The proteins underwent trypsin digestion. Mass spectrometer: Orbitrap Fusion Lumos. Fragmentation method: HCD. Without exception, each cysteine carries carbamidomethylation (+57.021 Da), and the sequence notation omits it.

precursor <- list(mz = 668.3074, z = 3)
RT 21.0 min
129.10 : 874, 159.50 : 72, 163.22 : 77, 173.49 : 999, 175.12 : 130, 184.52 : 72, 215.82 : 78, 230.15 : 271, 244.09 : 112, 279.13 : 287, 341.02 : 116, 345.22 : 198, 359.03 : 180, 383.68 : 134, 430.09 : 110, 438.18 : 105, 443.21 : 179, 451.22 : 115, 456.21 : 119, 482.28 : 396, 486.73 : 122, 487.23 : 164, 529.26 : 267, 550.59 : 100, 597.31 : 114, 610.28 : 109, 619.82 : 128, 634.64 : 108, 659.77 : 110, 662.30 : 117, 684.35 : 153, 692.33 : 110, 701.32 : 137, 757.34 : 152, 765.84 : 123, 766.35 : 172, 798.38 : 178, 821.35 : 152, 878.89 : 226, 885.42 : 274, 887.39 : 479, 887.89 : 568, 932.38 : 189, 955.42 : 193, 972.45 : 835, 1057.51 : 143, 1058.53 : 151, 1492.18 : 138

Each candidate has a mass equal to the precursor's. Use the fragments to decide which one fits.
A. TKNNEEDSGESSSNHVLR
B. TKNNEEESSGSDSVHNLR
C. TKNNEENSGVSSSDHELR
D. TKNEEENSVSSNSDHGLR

Answer: D
Count the b and y ions that match: 3 for A, 4 for B, 3 for C and 15 for D.

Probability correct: 99%
Peak annotations:
y1 175.12
b2 230.15
internal NE 244.09
y3 345.22
y8(2+) 443.21
b4-17 456.21
y4 482.28
y9(2+) 486.73
y5 597.31
precursor-18(3+) 662.30
y6 684.35
y13-18(2+) 692.33
y13(2+) 701.32
y14-17(2+) 757.34
y14(2+) 765.84
y7 798.38
y15-18(2+) 821.35
y16-17(2+) 878.89
y8 885.42
y16(2+) 887.39
y16(2+) M+1 887.89
b8 932.38
y9-17 955.42
y9 972.45